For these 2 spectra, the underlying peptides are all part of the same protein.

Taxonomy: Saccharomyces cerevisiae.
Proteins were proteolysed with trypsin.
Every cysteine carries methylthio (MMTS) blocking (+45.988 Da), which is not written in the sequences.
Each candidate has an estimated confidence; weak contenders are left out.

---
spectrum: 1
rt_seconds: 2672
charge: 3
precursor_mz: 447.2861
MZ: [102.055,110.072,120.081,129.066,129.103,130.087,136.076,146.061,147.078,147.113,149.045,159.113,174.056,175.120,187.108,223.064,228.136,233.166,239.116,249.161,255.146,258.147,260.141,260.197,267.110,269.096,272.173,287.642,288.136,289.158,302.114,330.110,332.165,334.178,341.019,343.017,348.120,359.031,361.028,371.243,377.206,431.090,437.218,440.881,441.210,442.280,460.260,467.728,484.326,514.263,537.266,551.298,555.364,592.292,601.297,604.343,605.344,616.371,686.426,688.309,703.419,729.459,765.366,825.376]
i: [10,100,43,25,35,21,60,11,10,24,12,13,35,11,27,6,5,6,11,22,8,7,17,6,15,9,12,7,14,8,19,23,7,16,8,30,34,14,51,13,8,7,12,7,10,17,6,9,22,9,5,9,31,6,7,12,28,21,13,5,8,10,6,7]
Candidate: ILKPYAVALVPR (0.99)
Peak annotations: Y immonium at 136.076; y1 at 175.120; y2-NH3 at 255.146; y2 at 272.173; y3 at 371.243; y4 at 484.326; y5 at 555.364; b6 at 686.426

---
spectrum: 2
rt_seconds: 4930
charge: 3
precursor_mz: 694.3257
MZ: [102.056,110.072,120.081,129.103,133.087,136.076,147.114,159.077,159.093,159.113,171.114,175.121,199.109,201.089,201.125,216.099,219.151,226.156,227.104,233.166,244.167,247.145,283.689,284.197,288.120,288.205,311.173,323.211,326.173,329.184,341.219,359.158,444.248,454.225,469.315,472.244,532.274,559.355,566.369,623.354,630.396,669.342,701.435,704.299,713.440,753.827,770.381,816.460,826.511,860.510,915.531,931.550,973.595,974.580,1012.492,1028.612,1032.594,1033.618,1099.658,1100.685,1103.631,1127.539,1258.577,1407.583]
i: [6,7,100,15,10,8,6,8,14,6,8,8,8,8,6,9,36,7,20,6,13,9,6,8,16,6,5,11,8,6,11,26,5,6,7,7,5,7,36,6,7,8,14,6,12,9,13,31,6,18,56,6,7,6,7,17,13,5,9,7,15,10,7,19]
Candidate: FVNTLVCMDELTHDELR (0.90)
Peak annotations: E immonium at 102.056; H immonium at 110.072; F immonium at 120.081; y1 at 175.121; a2 at 219.151; b2 at 247.145; y2 at 288.205; internal NTL-H2O at 311.173; internal NTL at 329.184; y4 at 532.274; y5 at 669.342; y11(2+) at 704.299; y12(2+) at 753.827; y6 at 770.381; y9 at 1127.539; y10 at 1258.577; y11 at 1407.583
Looks chimeric with: LGIATAPVLFAWK, charge 2, m/z 693.91; its peaks: y1 at 147.114; b2 at 171.114; b3 at 284.197; y7 at 860.510; y8 at 931.550; y9 at 1032.594; y10 at 1103.631

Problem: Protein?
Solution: Long-chain-fatty-acid--CoA ligase 2 (FAA2, P39518).

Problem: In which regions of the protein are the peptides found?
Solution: FVNTLVCMDELTHDELR (233-249), ILKPYAVALVPR (383-394).

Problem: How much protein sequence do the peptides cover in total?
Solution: 4% coverage, from 29 of 744 residues.